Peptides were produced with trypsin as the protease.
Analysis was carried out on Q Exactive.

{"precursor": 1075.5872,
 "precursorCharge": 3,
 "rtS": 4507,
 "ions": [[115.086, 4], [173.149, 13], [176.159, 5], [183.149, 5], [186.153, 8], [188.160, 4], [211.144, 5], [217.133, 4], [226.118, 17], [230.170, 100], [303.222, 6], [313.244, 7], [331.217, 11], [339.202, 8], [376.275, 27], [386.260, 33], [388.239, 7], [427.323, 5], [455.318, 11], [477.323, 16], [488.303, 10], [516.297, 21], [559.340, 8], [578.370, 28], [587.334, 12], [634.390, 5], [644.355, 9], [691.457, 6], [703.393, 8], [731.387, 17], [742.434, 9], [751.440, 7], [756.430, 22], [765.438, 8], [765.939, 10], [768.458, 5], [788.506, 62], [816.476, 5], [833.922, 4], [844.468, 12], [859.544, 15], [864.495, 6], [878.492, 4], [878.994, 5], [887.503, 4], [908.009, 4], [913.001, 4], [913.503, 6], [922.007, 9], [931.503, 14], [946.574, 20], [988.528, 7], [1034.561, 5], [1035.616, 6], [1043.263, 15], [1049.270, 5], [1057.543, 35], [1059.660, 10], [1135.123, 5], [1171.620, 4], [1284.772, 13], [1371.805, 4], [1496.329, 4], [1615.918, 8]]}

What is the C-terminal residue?
Lysine, i.e. K.

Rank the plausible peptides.
[TMT6plex]-TGQAGSLSGS[Phospho]PK[TMT6plex]PFSPQLSAPITTK[TMT6plex]
Posterior probability: 0.99

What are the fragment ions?
230.17 is intact tag, 788.51 is y5, 1057.54 is b10-H3PO4, 578.37 is y3, 376.28 is y1, 756.43 is b12-H3PO4(2+), 516.30 is b3, 946.57 is y7, 226.12 is int PQ, 731.39 is b6, 477.32 is y2, 859.54 is y6, 931.50 is b8, 1284.77 is y10, 587.33 is b4, 844.47 is b7, 331.22 is b1, 455.32 is int PK[TMT6plex], 488.30 is a3, 1059.66 is y8, 644.36 is b5, 922.01 is b15-H3PO4(2+), 1615.92 is y13, 559.34 is a4, 703.39 is a6, 339.20 is int PQL, 988.53 is b9, 388.24 is b2, 1035.62 is y15(2+), 303.22 is a1, 691.46 is y4, 878.99 is b14-H3PO4(2+) iso1, 183.15 is int PI-CO, 816.48 is a7, 211.14 is int PI, 427.32 is int PK[TMT6plex]-CO, 1034.56 is b17-H3PO4(2+), 878.49 is b14-H3PO4(2+), 1371.81 is y11

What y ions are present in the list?
y1, y2, y3, y4, y5, y6, y7, y8, y10, y11, y13 and y15.

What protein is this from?
MYND-type zinc finger-containing chromatin reader ZMYND8 (ZMYND8, Q9ULU4), residues 481 to 505.